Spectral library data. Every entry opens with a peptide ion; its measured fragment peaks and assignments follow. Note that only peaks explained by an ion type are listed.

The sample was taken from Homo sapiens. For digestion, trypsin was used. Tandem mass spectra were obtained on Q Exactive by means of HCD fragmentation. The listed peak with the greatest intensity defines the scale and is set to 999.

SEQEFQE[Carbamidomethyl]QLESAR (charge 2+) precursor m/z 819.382
* m=120.081;h=215 (F immonium)
* m=175.120;h=279 (y1)
* m=189.088;h=298 (a2)
* m=217.083;h=348 (b2)
* m=230.116;h=94 (int EQ-CO)
* m=240.100;h=175 (int EQ-H2O)
* m=246.158;h=89 (y2)
* m=258.110;h=454 (int EQ)
* m=276.137;h=118 (int FQ)
* m=333.183;h=84 (y3)
* m=345.144;h=284 (b3)
* m=387.168;h=105 (int QEF-H2O)
* m=405.182;h=158 (int QEF)
* m=462.234;h=235 (y4)
* m=474.187;h=411 (b4)
* m=575.325;h=184 (y5)
* m=621.262;h=103 (b5)
* m=702.343;h=249 (y11-H2O++)
* m=703.379;h=297 (y6)
* m=889.451;h=683 (y7)
* m=999.492;h=220 (y8-H2O)
* m=1000.474;h=164 (y8-NH3)
* m=1017.508;h=835 (y8)
* m=1164.578;h=999 (y9)
* m=1275.599;h=109 (y10-H2O)
* m=1293.627;h=632 (y10)
* m=1421.661;h=158 (y11)
Conf.: fairly confident

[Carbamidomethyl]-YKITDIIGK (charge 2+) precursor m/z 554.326
* m=129.103;h=669 (y1-H2O)
* m=130.087;h=142 (y1-NH3)
* m=136.077;h=234 (Y immonium)
* m=147.114;h=232 (y1)
* m=186.126;h=239 (y2-H2O)
* m=193.098;h=999 (a1)
* m=201.125;h=77 (int DI-CO)
* m=204.136;h=345 (y2)
* m=229.119;h=70 (int DI)
* m=317.222;h=123 (y3)
* m=330.169;h=114 (int ITD)
* m=349.193;h=136 (b2)
* m=430.309;h=65 (y4)
* m=443.253;h=206 (int ITDI)
* m=444.279;h=78 (y8++)
* m=462.274;h=87 (b3)
* m=646.380;h=186 (y6)
* m=759.460;h=690 (y7)
* m=791.432;h=122 (b6)
* m=887.562;h=235 (y8)
Conf.: fairly confident